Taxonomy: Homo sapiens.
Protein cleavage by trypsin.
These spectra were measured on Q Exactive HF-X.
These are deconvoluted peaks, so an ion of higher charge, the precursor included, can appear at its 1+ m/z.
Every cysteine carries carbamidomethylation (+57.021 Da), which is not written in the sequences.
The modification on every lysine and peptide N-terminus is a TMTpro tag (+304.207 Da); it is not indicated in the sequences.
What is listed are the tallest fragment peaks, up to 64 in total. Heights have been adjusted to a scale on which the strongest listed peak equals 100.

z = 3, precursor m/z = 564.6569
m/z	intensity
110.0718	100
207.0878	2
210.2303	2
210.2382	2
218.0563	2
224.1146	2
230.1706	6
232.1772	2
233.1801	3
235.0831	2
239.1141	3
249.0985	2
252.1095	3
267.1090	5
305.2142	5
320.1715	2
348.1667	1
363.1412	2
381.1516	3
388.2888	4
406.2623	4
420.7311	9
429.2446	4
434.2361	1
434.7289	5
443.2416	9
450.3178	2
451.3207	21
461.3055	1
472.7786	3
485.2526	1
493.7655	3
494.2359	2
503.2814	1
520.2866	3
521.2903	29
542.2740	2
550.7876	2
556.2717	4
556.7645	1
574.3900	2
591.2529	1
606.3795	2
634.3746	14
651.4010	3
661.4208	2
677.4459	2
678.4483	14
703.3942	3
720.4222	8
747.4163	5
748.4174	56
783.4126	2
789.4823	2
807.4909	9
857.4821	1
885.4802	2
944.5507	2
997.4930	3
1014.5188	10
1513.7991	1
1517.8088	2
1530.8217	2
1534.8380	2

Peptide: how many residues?
9 residues long.

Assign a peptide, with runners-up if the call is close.
TDLNHENLK
How sure: 0.99
Lower-ranked matches: none close

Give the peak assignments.
imm. H 110.0718
NH-CO internal 224.1146
HE-CO internal 239.1141
HE-H2O internal 249.0985
NH internal 252.1095
HE internal 267.1090
cleaved tag 305.2142
NHE-H2O internal 363.1412
NHE internal 381.1516
b1 406.2623
b5-H2O 2+ 434.2361
b5-NH3 2+ 434.7289
b5 2+ 443.2416
y1 451.3207
y5 2+ 472.7786
LNHE internal 494.2359
b2-H2O 503.2814
b2 521.2903
b7-NH3 2+ 556.2717
a3 606.3795
b3 634.3746
y3-NH3 661.4208
y3 678.4483
a4 720.4222
b4 748.4174
y4-H2O 789.4823
y4 807.4909
a5 857.4821
b5 885.4802
y5 944.5507
b6-NH3 997.4930
b6 1014.5188

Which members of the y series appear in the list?
y1, y3, y4 and y5.

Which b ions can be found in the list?
b1, b2, b3, b4, b5 and b6.

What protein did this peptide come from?
Creatine kinase M-type (CKM, P06732), residues 108 to 116.

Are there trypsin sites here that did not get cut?
No missed cleavages.